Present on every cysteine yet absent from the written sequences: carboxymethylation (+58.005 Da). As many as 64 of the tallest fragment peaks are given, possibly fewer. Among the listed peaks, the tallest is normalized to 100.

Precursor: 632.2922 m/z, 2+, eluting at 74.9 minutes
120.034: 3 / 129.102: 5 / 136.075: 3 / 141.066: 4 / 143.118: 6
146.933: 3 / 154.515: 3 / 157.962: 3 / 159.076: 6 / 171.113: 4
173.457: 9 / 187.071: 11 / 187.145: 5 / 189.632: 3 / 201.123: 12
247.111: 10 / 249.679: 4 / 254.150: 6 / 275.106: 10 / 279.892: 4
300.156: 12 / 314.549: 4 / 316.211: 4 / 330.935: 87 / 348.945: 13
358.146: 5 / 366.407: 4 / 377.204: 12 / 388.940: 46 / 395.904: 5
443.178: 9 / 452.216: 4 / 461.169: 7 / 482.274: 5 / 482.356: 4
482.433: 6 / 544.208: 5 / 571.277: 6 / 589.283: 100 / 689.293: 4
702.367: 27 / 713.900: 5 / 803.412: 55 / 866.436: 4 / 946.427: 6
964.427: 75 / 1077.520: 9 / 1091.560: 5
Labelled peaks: 129.10 y1-H2O, 159.08 a2, 187.07 b2, 247.11 int. IC-CO, 275.11 int. IC, 300.16 b3, 377.20 y3, 443.18 int. PDTE, 461.17 b4, 544.21 b5-H2O, 571.28 y5-H2O, 589.28 y5, 702.37 y6, 803.41 y7, 946.43 y8-H2O, 964.43 y8, 1077.52 y9
Hits:
1. ADICTLPDTEK [0.99]
Precursor mass error: -0.1 ppm
Intensity explained: 57%
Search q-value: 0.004
Protein match: Albumin (ALB, P02769)
Observed mass: 1262.570 Da
Residues the ladder does not order: A1-D2, P7-D8, T9-K11

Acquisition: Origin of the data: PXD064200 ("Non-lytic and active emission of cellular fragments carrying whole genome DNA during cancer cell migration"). Species of origin: Mus musculus. Enzymatic digestion was performed using trypsin. Mass spectrometer used: Orbitrap Fusion.